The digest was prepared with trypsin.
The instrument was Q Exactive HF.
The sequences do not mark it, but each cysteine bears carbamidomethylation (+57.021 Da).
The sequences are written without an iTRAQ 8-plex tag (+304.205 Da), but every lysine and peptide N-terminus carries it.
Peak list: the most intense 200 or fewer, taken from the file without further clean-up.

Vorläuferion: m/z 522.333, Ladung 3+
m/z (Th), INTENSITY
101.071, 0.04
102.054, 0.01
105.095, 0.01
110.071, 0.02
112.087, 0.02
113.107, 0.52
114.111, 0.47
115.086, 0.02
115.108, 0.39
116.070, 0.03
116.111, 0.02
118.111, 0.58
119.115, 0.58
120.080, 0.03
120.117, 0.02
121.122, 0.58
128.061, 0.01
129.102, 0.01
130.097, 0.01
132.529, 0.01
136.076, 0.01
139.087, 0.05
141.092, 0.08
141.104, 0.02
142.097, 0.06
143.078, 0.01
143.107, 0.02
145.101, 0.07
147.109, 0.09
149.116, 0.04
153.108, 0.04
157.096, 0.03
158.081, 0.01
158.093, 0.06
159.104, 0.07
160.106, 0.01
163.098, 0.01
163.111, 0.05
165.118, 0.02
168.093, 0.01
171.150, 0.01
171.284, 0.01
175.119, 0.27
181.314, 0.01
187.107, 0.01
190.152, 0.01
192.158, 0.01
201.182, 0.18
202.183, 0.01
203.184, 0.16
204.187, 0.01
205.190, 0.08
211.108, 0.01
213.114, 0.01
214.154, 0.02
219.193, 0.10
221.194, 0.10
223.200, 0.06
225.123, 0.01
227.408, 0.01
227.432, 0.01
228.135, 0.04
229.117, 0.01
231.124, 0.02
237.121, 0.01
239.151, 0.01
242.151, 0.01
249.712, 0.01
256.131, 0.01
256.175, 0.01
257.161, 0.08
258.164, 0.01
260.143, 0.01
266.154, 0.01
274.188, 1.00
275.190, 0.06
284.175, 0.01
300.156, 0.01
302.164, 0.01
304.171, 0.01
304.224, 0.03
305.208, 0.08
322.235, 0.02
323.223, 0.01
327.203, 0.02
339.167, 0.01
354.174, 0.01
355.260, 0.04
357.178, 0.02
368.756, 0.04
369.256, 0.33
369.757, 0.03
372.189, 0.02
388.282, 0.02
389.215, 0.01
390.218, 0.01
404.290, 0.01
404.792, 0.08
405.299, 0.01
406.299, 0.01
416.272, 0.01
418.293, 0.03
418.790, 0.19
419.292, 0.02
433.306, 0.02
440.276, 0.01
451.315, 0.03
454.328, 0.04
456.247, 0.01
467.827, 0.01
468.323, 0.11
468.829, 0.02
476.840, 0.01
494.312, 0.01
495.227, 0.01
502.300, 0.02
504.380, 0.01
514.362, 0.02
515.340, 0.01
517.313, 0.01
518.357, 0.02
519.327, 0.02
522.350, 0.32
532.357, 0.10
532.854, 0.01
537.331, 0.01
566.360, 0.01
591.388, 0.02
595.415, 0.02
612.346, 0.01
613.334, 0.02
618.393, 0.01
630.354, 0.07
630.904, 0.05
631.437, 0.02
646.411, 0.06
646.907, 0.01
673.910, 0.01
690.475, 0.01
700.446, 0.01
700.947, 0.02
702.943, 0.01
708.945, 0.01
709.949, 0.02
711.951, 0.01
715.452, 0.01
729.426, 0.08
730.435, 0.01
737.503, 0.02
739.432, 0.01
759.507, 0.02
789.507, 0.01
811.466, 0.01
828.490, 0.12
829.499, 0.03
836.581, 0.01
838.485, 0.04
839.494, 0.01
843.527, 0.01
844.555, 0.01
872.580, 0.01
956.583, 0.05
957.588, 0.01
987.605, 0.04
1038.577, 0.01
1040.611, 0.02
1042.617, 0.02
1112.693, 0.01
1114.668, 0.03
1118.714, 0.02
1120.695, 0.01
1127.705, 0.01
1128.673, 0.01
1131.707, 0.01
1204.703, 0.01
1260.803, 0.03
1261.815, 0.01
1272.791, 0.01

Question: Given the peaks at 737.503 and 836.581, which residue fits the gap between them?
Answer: Between the peaks lies a gap of 99.078, matching valine (V), for which the residue mass is 99.068.

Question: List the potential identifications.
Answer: KVVQLDVR
Match probability: 99%

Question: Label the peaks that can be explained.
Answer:
274.188 y2+
121.122 reporter
118.111 reporter
119.115 reporter
113.107 reporter
114.111 reporter
115.108 reporter
369.256 b1++
175.119 y1+
418.790 b2++
828.490 y7+
468.323 b3++
532.357 b4++
257.161 y2-NH3+
729.426 y6+
630.354 y5+
646.411 b6++
275.190 y2+ isotope
158.093 y1-NH3+
101.071 imm Q
228.135 VQ internal
829.499 y7+ isotope
369.757 b1++ isotope
419.292 b2++ isotope
112.087 imm R-NH3
357.178 QLD internal
327.203 VVQ internal
737.503 b1+
372.189 y3-NH3+
502.300 y4+
613.334 y5-NH3+
120.117 reporter
468.829 b3++ isotope
116.111 reporter
214.154 QL-CO internal
532.854 b4++ isotope
389.215 y3+
229.117 LD internal
456.247 VQLD internal
256.175 y2-H2O+
811.466 y7-NH3+
242.151 QL internal
836.581 b2+
730.435 y6+ isotope
612.346 y5-H2O+
258.164 y2-NH3+ isotope
390.218 y3+ isotope

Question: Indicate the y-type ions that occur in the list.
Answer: y1, y2, y3, y4, y5, y6 and y7.

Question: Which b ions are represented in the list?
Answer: b1, b2, b3, b4 and b6.

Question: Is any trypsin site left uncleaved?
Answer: 1 left uncut: after K1.

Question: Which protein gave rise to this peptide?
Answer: Apoptosis-inducing factor 1, mitochondrial (AIFM1, A0A452DJR5), residues 232 to 239.